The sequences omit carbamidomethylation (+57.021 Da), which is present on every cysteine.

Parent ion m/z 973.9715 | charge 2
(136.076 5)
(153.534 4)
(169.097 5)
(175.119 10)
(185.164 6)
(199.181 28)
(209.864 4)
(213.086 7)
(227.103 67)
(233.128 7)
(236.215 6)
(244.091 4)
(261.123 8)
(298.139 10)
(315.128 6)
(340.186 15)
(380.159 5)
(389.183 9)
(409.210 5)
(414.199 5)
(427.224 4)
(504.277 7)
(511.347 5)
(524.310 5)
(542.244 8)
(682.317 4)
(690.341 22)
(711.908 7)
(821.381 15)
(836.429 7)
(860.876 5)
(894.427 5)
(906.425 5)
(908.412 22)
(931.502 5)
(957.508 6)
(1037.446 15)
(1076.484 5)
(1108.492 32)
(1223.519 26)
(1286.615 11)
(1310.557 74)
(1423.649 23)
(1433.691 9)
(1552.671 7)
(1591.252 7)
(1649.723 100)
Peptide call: LLAPELSDAESMGEETVR (confident)
Elemental formula: C81H135N21O32S; Theoretical neutral mass: 1945.9303 Da; Error: -0.9 ppm; Bonds covered: 13 of 17; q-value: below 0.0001; Organism: Rattus norvegicus
What each peak is:
m/z 169.097: internal AP
m/z 175.119: y1+
m/z 199.181: a2+
m/z 227.103: internal PE
m/z 298.139: internal APE
m/z 340.186: internal PEL
m/z 504.277: y4+
m/z 524.310: b5+
m/z 542.244: internal PELSD
m/z 690.341: y6+
m/z 821.381: y7+
m/z 860.876: y16++
m/z 908.412: y8+
m/z 1037.446: y9+
m/z 1108.492: y10+
m/z 1223.519: y11+
m/z 1310.557: y12+
m/z 1423.649: y13+
m/z 1552.671: y14+
m/z 1649.723: y15+

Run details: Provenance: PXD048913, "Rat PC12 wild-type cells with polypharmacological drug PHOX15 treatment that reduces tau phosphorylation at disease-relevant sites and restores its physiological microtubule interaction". The sample was sourced from Rattus norvegicus. Digestion enzyme: trypsin. The spectra were recorded on Q Exactive.